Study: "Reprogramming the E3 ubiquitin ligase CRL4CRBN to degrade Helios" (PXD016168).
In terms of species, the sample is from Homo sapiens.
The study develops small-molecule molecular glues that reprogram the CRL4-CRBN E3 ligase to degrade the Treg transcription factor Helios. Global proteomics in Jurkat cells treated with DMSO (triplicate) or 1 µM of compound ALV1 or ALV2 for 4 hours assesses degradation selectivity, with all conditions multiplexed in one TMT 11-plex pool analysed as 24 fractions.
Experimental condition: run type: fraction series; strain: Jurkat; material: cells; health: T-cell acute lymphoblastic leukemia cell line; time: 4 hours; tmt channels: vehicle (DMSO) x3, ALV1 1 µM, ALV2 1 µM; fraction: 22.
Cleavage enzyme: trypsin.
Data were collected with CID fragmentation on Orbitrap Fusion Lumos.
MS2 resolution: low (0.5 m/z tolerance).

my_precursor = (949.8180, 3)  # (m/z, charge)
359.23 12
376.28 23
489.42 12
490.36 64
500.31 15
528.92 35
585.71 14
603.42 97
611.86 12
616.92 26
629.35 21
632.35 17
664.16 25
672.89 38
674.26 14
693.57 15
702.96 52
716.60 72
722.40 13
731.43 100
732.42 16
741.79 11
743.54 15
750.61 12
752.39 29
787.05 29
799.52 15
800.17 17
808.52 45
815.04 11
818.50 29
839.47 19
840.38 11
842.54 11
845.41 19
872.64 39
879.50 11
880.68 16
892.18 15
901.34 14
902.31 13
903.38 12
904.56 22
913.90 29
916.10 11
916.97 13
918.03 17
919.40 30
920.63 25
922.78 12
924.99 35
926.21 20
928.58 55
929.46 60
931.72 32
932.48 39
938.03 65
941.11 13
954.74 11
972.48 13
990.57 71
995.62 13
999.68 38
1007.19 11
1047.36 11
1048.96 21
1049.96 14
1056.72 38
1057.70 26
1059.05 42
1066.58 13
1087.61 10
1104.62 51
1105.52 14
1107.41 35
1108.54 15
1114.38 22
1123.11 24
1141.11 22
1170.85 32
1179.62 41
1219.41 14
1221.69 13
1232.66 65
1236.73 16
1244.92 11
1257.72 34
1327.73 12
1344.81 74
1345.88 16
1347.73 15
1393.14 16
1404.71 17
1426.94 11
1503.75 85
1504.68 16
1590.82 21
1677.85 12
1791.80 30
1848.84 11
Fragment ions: 376.28 [y1], 490.36 [y2], 603.42 [y3], 716.60 [y4], 999.68 [y7], 1056.72 [y8], 528.92 [y8^2], 1257.72 [y10], 1344.81 [y11], 672.89 [y11^2], 722.40 [y12^2], 808.52 [y14^2], 872.64 [y15^2], 929.46 [y16^2], 1059.05 [y19^2], 632.35 [b4], 731.43 [b5], 818.50 [b6], 919.40 [b7], 990.57 [b8], 1104.62 [b9], 1232.66 [b10], 1347.73 [b11], 1404.71 [b12], 702.96 [b12^2], 1503.75 [b13], 752.39 [b13^2], 1590.82 [b14], 1677.85 [b15], 839.47 [b15^2], 1791.80 [b16], 1848.84 [b17], 924.99 [b17^2], 1066.58 [b20^2], 1123.11 [b21^2], 1179.62 [b22^2], 1327.73 [y11-17], 799.52 [y14-18^2], 972.48 [b8-18], 1087.61 [b9-17], 743.54 [b13-18^2], 787.05 [b14-18^2], 916.10 [b17-18^2], 1170.85 [y9 or b22-18^2], 732.42 [b5 iso1], 1057.70 [y8 iso1], 1105.52 [b9 iso1], 1345.88 [y11 iso1], 1504.68 [b13 iso1]
Proposed peptide: [TMT6plex]-EDGTVSTANQN[Deamidated]GVSSNGPGEILNK[TMT6plex] - 95%
Formula: C112[13C]8H197N31[15N]2O46
Precursor mass error: +0.8 ppm
Share of listed intensity explained: 65%
Bonds covered: 18 of 23
Protein: Mesoderm induction early response protein 1 (MIER1, Q8N108)
Protein positions: 393-416
Organism: Homo sapiens
Measured neutral mass: 2846.432 Da
Stretches of unproven order: E1-T4, P18-E20